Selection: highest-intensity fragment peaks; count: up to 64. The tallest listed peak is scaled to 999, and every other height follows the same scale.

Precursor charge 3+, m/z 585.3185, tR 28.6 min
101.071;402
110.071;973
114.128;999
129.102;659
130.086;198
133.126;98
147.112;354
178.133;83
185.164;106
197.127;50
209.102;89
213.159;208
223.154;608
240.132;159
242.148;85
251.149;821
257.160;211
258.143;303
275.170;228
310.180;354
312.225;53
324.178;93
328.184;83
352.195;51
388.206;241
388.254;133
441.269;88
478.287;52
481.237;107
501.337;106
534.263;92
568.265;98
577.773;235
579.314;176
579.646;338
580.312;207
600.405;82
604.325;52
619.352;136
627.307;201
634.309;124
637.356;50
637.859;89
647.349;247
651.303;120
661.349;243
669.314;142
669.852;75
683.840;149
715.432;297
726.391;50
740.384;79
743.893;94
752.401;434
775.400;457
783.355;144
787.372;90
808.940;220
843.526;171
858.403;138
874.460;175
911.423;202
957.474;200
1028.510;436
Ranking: {"HLTESTNQKDVLLQK": 0.99}
Elemental formula: C75H128N22O26
Calculated monoisotopic mass: 1752.9370 Da
Measured neutral mass: 1752.934 Da
Interpreted peaks: immonium Q at 101.071 | immonium H at 110.071 | y1-H2O at 129.102 | y1-NH3 at 130.086 | y1 at 147.112 | int(VL-CO) at 185.164 | int(VL) at 213.159 | a2 at 223.154 | int(LQ) at 242.148 | b2 at 251.149 | y2-H2O at 257.160 | y2-NH3 at 258.143 | y2 at 275.170 | int(DVL) at 328.184 | b3 at 352.195 | y3 at 388.254 | int(DVLL) at 441.269 | b4 at 481.237 | y4 at 501.337 | b5 at 568.265 | b10^2 at 577.773 | precursor-H2O^3 at 579.314 | precursor-NH3^3 at 579.646 | y5 at 600.405 | b11^2 at 627.307 | y11^2 at 637.356 | b6-H2O at 651.303 | b6 at 669.314 | y6 at 715.432 | b13^2 at 740.384 | y13-NH3^2 at 743.893 | y13^2 at 752.401 | b7 at 783.355 | y14^2 at 808.940 | y7 at 843.526 | b8 at 911.423

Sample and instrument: Source organism: Homo sapiens. Recorded for this sample: extract: whole proteome; method: triplex SILAC (light/medium/heavy), basic reversed-phase fractionation, Q Exactive; silac mix: light lenalidomide 1 uM, medium lenalidomide 10 uM, heavy DMSO; fraction: 20. Enzyme: trypsin. Fragmentation technique: HCD.